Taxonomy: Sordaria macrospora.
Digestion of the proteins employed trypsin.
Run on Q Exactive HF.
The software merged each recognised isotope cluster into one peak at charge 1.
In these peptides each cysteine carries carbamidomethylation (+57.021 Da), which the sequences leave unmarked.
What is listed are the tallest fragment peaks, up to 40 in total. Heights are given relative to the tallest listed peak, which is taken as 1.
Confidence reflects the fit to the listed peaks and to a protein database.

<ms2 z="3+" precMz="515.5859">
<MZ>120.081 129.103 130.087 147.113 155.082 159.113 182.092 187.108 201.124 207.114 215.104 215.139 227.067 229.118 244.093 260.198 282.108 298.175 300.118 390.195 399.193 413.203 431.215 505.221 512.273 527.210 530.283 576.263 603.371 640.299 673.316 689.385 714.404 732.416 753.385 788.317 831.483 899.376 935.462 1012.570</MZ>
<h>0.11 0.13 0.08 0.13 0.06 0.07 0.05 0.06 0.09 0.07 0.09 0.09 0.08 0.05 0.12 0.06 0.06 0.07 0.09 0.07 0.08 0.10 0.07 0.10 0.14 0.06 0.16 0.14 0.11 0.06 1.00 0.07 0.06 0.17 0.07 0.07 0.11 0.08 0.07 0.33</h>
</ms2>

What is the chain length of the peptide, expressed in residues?
Its length is 14 residues.

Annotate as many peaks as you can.
147.11: y1
390.20: y3
505.22: y4
576.26: y5
673.32: y6
215.10: b2
530.28: b5
129.10: y1-H2O
130.09: y1-NH3
899.38: y8-NH3
512.27: b5-H2O
187.11: a2
215.14: internal TL
244.09: internal QD
431.22: internal DTTL
527.21: internal PADNE

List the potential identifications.
VDTTLVQDPADNEK, probability 99%

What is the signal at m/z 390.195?
m/z 390.195 is due to y3, that is, the last 3 residues (NEK), charge 1+.

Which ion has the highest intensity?
At m/z 673.316 the ion is y6, which denotes the last 6 residues (PADNEK), charge 1+.